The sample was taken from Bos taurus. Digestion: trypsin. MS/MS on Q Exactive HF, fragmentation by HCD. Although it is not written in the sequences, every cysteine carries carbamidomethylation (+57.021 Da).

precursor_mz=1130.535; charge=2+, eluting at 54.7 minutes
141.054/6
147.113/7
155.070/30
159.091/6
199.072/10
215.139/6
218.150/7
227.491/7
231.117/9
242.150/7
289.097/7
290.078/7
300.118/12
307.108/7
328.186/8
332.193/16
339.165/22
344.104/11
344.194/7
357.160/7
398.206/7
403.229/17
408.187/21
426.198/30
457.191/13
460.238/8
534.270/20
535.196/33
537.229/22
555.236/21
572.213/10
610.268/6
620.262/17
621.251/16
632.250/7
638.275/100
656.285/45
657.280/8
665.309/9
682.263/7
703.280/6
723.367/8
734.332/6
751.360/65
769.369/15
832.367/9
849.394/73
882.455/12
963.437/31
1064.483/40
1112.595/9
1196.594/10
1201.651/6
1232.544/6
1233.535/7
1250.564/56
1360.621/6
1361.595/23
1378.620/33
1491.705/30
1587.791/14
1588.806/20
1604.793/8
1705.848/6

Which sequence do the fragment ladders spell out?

The neutral mass is 2259.055 Da for the 2+ precursor at m/z 1130.535.

y-ion series, C-terminus onward, starting at 19.018 (water plus a proton):
y1 147.113: +128.095 = K
y2 218.150: +71.037 = A
y3 332.193: +114.043 = N
y4 403.229: +71.036 = A
y5 534.270: +131.041 = M
y6 665.309: +131.039 = M
y8 849.394: +184.085 = a gap that could be P + S
y9 963.437: +114.043 = N
y10 1064.483: +101.046 = T
y11 1250.564: +186.081 = W
y12 1378.620: +128.056 = Q
y13 1491.705: +113.085 = L/I
y14 1604.793: +113.088 = L/I
y15 1705.848: +101.055 = T
The gap from the last y ion to the whole peptide (MH+) is 554.21, which corresponds to a stretch of undetermined residues

b ladder (N-terminus first), start = proton (1.007):
b 339.165: +338.158 = a stretch of undetermined residues
b 426.198: +87.033 = S
b 555.236: +129.038 = E
b 656.285: +101.049 = T
b 769.369: +113.084 = L/I
b 882.455: +113.086 = L/I
b 1196.594: +314.139 = a gap that could be Q + W

Putting the steps together: [gap 338.158]SETLLQWTN[gap 184.085]MMANAK. This is not a full sequence. L = Leu or Ile.

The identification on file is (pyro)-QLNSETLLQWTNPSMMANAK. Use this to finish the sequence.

(pyro)-QLN weighs 338.159, for the gap of 338.158.
PS weighs 184.085, for the gap of 184.085.
The peptide's calculated mass is 2259.066 Da.

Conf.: 99%
Annotated peaks:
  638.28 b6-H2O
  849.39 y8
  751.36 b7-H2O
  1250.56 y11
  656.29 b6
  1064.48 y10
  1378.62 y12
  963.44 y9
  1491.71 y13
  426.20 b4
  1361.60 y12-NH3
  537.23 b5-H2O
  339.17 b3
  555.24 b5
  408.19 b4-H2O
  534.27 y5
  403.23 y4
  332.19 y3
  769.37 b7
  882.46 b8
  1196.59 b10
  832.37 y8-NH3
  665.31 y6
  1604.79 y14
  147.11 y1
  242.15 internal-LQ
  632.25 internal-PSMMAN
  218.15 y2
  1233.54 y11-NH3
  1360.62 y12-H2O
  734.33 y7-H2O
  159.09 W immonium
  215.14 internal-TL
  1705.85 y15
  1232.54 y11-H2O